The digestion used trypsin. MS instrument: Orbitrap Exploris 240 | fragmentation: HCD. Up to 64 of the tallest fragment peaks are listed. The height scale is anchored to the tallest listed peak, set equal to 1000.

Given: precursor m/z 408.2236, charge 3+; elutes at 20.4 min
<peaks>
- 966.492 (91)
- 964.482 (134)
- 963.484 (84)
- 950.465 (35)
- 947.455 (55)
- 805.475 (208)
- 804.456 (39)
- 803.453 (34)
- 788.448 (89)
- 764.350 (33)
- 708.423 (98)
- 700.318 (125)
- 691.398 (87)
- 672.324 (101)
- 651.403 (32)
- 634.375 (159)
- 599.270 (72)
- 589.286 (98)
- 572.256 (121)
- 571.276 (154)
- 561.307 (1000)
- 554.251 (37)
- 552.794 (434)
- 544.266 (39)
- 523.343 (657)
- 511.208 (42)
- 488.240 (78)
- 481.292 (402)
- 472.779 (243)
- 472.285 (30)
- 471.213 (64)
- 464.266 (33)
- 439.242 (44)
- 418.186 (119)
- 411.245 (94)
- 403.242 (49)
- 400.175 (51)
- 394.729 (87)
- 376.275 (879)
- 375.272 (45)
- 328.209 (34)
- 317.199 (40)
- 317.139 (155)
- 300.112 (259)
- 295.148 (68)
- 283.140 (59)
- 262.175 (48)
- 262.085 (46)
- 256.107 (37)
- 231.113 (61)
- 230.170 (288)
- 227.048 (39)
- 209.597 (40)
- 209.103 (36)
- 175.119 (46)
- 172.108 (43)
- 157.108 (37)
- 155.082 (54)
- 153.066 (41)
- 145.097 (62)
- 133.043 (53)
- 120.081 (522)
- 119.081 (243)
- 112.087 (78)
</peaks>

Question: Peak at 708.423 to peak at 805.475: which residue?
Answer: Gap of 97.052 observed, consistent with residue mass 97.053 for proline (P).

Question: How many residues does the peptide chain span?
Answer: Residues: 8.

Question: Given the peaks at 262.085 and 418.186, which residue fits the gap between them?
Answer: Observed difference: 156.101. Matching residue: arginine (R). Residue mass: 156.101.

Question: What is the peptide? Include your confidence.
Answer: TC(+57.02)RPGQFK(+229.16) (0.99)

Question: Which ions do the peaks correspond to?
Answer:
* 112.087 = imm R-NH3
* 120.081 = imm F
* 133.043 = imm C(cam)
* 155.082 = internal-PG
* 209.597 = b3++
* 230.170 = whole tag
* 262.085 = b2
* 262.175 = y2++
* 283.140 = internal-PGQ
* 317.139 = internal-C(+57.02)R
* 376.275 = y1
* 394.729 = y5-NH3++
* 400.175 = b3-H2O
* 403.242 = y5++
* 418.186 = b3
* 439.242 = internal-RPGQ
* 471.213 = internal-C(+57.02)RPG
* 472.779 = y6-NH3++
* 481.292 = y6++
* 523.343 = y2
* 544.266 = a5
* 552.794 = y7-NH3++
* 554.251 = b5-H2O
* 561.307 = y7++
* 572.256 = b5
* 634.375 = y3-NH3
* 651.403 = y3
* 672.324 = a6
* 691.398 = y4-NH3
* 700.318 = b6
* 708.423 = y4
* 788.448 = y5-NH3
* 805.475 = y5

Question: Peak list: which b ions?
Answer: b2, b3, b5 and b6.

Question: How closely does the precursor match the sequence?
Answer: Taking 408.2236 as the calculated m/z, the error equals -0.1 ppm.

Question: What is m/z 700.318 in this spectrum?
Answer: m/z: 700.318 | Ion: b6 | Description: the first 6 residues (TCRPGQ), charge 1+

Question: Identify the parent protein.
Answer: Low-density lipoprotein receptor-related protein 2 (Lrp2, A2ARV4), residues 3636 to 3643.